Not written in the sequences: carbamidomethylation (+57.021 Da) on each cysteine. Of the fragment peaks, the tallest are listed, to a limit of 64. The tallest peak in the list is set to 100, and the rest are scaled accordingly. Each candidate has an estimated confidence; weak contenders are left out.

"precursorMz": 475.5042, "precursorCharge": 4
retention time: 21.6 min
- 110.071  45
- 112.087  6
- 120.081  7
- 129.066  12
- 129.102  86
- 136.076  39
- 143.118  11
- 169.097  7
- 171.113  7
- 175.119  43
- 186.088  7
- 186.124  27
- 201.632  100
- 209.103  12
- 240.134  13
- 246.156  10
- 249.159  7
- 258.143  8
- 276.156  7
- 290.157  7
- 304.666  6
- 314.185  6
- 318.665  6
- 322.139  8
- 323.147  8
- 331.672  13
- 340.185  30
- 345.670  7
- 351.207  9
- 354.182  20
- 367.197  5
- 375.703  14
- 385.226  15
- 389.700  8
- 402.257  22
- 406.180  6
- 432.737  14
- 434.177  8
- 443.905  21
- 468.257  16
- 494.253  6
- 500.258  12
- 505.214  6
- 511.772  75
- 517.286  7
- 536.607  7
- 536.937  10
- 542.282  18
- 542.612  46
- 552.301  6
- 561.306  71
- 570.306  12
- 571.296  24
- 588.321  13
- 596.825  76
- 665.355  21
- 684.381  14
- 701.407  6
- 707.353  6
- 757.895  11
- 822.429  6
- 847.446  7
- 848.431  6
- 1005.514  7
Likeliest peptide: AGKQGQHAVSAYLADARR
Estimated probability: 99%
Chemical formula: C80H131N29O25 | Mass error: +0.3 ppm | Bonds covered: 13 of 17 | Neutral mass: 1897.988 Da | Order taken from the database: A1-G2, K3-Q4, G5-Q6, A16-R17
Interpreted peaks:
175.119: y1
402.257: y3
201.632: y3++
517.286: y4
588.321: y5
701.407: y6
351.207: y6++
432.737: y7++
468.257: y8++
511.772: y9++
561.306: y10++
596.825: y11++
665.355: y12++
443.905: y12+++
757.895: y14++
129.066: b2
707.353: b7
354.182: b7++
389.700: b8++
500.258: y4-NH3
571.296: y5-NH3
684.381: y6-NH3
847.446: y7-NH3
1005.514: y9-NH3
552.301: y10-H2O++
240.134: b3-NH3
120.081: b3-H2O++
345.670: b7-NH3++
143.118: AV-CO internal
171.113: AV internal
186.088: QG internal
186.124: GK internal
209.103: HA internal
258.143: AVS internal
322.139: SAY internal
323.147: GQH internal
110.071: H immonium
112.087: R-NH3 immonium
136.076: Y immonium

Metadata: Conditions of this sample: run type: standard. Fragmentation technique: HCD. Material: synthetic peptides.